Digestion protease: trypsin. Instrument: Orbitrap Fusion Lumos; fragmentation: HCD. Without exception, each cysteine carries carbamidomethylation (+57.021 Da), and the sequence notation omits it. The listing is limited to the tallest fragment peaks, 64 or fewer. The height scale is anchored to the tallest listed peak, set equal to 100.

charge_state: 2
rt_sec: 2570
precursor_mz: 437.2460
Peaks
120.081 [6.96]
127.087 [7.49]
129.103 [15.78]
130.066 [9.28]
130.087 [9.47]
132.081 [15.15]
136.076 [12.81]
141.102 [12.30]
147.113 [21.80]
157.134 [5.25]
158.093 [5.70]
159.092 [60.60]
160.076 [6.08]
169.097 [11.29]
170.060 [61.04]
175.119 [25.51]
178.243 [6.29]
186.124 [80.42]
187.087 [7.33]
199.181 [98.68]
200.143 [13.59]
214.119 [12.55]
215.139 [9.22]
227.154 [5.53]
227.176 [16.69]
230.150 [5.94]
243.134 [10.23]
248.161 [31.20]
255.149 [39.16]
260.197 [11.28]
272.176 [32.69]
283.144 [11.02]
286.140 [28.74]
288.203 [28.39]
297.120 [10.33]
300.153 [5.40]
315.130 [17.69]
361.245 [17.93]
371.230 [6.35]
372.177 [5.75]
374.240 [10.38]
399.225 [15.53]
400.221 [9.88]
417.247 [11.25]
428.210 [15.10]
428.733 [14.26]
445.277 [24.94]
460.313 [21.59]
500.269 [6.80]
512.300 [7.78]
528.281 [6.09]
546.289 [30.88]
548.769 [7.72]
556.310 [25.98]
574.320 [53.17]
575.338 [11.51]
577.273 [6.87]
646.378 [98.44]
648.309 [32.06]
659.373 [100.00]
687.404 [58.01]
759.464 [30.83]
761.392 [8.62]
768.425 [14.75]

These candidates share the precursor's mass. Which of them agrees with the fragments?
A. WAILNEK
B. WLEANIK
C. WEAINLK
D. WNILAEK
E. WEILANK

Which one? B, WLEANIK. How many b and y ions does each candidate match? 2 for A, 6 for B, 4 for C, 2 for D and 3 for E.

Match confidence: 99%
Annotation: 147.113 y1; 260.197 y2; 374.240 y3; 445.277 y4; 574.320 y5; 687.404 y6; 129.103 y1-H2O; 130.087 y1-NH3; 556.310 y5-H2O; 272.176 a2; 428.733 prec-NH3++; 297.120 internal-EAN-H2O; 315.130 internal-EAN; 159.092 immonium W
Likely interfering peptide: IIADVLTK (2+), giving 227.176 b2; 248.161 y2; 361.245 y3; 460.313 y4; 575.338 y5; 646.378 y6; 759.464 y7